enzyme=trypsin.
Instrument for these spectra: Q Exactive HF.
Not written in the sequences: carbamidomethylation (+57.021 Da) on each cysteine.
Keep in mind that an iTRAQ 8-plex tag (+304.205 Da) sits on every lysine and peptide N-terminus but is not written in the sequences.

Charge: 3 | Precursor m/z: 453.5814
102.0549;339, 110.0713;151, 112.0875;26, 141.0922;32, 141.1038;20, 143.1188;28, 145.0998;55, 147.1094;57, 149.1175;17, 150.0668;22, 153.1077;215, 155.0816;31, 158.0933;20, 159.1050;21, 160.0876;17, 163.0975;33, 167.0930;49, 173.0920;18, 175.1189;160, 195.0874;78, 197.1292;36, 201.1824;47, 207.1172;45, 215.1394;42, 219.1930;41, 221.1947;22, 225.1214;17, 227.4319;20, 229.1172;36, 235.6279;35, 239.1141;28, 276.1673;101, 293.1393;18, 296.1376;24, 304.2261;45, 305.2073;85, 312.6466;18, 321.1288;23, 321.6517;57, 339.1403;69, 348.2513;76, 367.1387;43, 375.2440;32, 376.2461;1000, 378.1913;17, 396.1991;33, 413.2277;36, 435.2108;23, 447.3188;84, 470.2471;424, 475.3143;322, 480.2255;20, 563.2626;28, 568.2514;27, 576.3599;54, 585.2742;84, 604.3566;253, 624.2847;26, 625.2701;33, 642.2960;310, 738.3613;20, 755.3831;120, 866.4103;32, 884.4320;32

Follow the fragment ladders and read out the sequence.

Given a precursor m/z of 453.5814 and a charge of 3+, the neutral mass equals 1357.722 Da.

From the C-terminus, the y series, with water plus one proton (19.018) as its origin:
y1 175.1189: +156.1011 = R
y2 276.1673: +101.0484 = T
y3 413.2277: +137.0604 = H
y4 470.2471: +57.0194 = G
y5 585.2742: +115.0271 = a gap consistent with D
y6 642.2960: +57.0218 = G
y7 755.3831: +113.0871 = L/I
y8 884.4320: +129.0489 = E
Between the last y ion and the whole peptide (MH+): 474.30 = perhaps A + V, or G + L/I, after taking off the terminal +304.21 (order unknown)

Starting from a proton (1.007), the b series reads from the N-terminus:
b1 376.2461: +375.2388 = A with the terminal +304.21
b2 475.3143: +99.0682 = V
b3 604.3566: +129.0423 = E

Combined: AVELG<115.0271>GHTR. These steps give only the mass of each gap. Leu and Ile weigh the same, so both are written L.

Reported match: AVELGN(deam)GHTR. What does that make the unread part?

Gap 115.0271 -> N(deam) (115.027)
The peptide's calculated mass is 1357.726 Da.

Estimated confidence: very strong
Assigned peaks:
102.0549 imm. E
110.0713 imm. H
112.0875 imm. R-NH3
158.0933 y1-NH3
167.0930 int. GH-CO
175.1189 y1
195.0874 int. GH
207.1172 y3²⁺
229.1172 int. VE
235.6279 y4²⁺
239.1141 int. HT
276.1673 y2
293.1393 y5²⁺
296.1376 int. GHT
312.6466 y6-H2O²⁺
321.6517 y6²⁺
348.2513 a1
367.1387 int. GN(deam)GH
376.2461 b1
378.1913 y7²⁺
396.1991 y3-NH3
413.2277 y3
447.3188 a2
470.2471 y4
475.3143 b2
568.2514 y5-NH3
576.3599 a3
585.2742 y5
604.3566 b3
624.2847 y6-H2O
625.2701 y6-NH3
642.2960 y6
738.3613 y7-NH3
755.3831 y7
866.4103 y8-H2O
884.4320 y8